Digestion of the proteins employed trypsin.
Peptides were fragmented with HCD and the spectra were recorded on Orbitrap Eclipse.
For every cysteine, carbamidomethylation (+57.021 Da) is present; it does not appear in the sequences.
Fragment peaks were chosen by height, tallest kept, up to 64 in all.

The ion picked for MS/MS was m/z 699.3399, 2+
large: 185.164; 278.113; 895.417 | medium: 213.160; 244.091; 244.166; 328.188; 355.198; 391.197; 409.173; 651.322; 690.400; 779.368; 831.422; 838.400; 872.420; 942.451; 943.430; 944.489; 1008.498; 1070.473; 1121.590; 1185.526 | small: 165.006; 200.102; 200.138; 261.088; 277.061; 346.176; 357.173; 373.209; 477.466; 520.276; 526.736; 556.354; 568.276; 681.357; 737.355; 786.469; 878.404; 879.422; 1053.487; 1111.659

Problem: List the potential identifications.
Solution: VLDQYQMFEPK (0.99)

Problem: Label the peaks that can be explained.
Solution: 185.16 -> a2, 213.16 -> b2, 244.17 -> y2, 328.19 -> b3, 355.20 -> y3-H2O, 373.21 -> y3, 520.28 -> y4, 651.32 -> y5, 779.37 -> y6, 878.40 -> b7, 942.45 -> y7, 1185.53 -> y9

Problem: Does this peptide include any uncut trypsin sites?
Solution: Count: 0.

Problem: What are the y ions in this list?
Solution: y2, y3, y4, y5, y6, y7 and y9.